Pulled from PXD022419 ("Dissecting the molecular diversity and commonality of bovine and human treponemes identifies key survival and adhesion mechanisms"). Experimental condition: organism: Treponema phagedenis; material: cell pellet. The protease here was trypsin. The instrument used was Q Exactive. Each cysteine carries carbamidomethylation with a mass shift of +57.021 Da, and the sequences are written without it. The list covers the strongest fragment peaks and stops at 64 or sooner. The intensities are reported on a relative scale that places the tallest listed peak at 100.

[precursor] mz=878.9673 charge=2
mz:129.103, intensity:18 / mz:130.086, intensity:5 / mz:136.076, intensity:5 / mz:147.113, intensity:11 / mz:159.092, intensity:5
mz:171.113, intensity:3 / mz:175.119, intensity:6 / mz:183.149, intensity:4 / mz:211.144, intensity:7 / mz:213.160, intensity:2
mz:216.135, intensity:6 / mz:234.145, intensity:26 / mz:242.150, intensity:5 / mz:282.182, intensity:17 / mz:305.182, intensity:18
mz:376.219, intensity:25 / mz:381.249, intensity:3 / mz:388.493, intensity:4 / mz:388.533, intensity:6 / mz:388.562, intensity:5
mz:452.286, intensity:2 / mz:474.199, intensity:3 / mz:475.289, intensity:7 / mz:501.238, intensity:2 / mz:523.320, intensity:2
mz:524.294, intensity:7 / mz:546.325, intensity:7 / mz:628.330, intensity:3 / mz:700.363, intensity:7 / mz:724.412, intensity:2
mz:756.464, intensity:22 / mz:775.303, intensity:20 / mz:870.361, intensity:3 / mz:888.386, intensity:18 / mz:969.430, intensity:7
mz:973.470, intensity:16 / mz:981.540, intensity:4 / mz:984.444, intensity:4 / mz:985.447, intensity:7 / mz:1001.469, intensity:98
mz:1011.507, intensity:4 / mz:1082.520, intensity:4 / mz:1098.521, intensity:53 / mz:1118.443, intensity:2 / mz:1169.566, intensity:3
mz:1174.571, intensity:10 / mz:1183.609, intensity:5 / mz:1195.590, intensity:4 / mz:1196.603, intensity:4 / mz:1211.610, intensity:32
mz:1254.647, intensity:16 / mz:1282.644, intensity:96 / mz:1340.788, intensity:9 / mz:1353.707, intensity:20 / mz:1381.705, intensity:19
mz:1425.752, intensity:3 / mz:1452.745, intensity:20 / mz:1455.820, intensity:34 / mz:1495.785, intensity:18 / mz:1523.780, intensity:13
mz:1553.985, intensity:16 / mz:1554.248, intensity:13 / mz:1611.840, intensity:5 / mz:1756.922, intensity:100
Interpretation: WDDRSDLLPLAVAASK 99%
Mods: none; Matched intensity: 82%; Bond coverage: 12 of 15; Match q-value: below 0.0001; From protein: Sugar ABC transporter substrate-binding protein (FUT82_05780, A0AAE6M7A2); Neutral mass: 1755.920 Da; Residues the ladder does not order: W1-D2, R4-D6
Peak annotations: y1-H2O (129.103), y1-NH3 (130.086), y1 (147.113), imm W (159.092), int. AV (171.113), int. LP-CO (183.149), int. LP (211.144), y2-H2O (216.135), y2 (234.145), int. AVA (242.150), int. PLA (282.182), y3 (305.182), y4 (376.219), int. PLAV (381.249), int. PLAVA (452.286), y5 (475.289), b8²⁺ (501.238), y6 (546.325), y8 (756.464), b6 (775.303), b7 (888.386), a8 (973.470), b8-NH3 (984.444), b8 (1001.469), b9 (1098.521), a10 (1183.609), b10 (1211.610), a11 (1254.647), b11 (1282.644), y13 (1340.788), b12 (1381.705), b13 (1452.745), y14 (1455.820), a14 (1495.785), b14 (1523.780), precursor (1756.922)